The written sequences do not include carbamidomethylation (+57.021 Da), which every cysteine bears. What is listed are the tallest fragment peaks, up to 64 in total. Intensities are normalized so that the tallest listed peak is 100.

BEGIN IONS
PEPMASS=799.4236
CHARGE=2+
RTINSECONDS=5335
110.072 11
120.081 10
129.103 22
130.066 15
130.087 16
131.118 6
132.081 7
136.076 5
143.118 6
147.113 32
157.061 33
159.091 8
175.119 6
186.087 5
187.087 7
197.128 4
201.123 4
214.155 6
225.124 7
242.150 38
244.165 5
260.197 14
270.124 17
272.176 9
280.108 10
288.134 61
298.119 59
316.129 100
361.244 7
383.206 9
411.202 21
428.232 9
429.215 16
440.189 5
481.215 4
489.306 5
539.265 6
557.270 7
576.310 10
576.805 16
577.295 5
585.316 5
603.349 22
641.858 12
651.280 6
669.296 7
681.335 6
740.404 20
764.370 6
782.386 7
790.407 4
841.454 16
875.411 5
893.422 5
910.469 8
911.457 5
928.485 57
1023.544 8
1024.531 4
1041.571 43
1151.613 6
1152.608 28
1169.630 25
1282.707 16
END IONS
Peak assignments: 316.13 -> b(2); 288.13 -> a(2); 298.12 -> b(2)-H2O; 928.49 -> y(8); 1041.57 -> y(9); 242.15 -> int. IQ; 147.11 -> y(1); 1152.61 -> y(10)-NH3; 1169.63 -> y(10); 129.10 -> y(1)-H2O; 603.35 -> y(5); 411.20 -> b(3)-H2O; 740.40 -> y(6); 130.09 -> y(1)-NH3; 841.45 -> y(7); 1282.71 -> y(11); 576.81 -> y(10)-NH3(2+); 429.22 -> b(3); 260.20 -> y(2); 641.86 -> y(11)(2+); 110.07 -> immonium H; 576.31 -> y(10)-H2O(2+); 428.23 -> int. WIQ; 159.09 -> immonium W; 910.47 -> y(8)-H2O; 557.27 -> b(4); 361.24 -> y(3); 1151.61 -> y(10)-H2O; 539.27 -> b(4)-H2O; 214.16 -> int. IQ-CO; 489.31 -> y(4); 585.32 -> y(10)(2+); 911.46 -> y(8)-NH3; 440.19 -> int. STHN; 1024.53 -> y(9)-NH3; 790.41 -> parent-H2O(2+); 481.22 -> int. THNQ; 201.12 -> int. LS
First choice: EWIQLSTHNQTLK
Est. probability: 0.99
Modified residues: none
Formula: C71H112N20O22
Mass error: +4.2 ppm
Bond coverage: 11 of 12
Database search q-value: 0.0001
Source protein: Ribosome-binding protein 1 (tcc-1, Q9GRZ9)
Protein's organism: Caenorhabditis elegans
Neutral mass: 1596.833 Da

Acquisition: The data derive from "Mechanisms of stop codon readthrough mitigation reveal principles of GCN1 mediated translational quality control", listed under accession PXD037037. Organisms in this study: Caenorhabditis elegans and Homo sapiens. enzyme=trypsin. The fragmentation method was HCD, and the measurements were made on Q Exactive HF.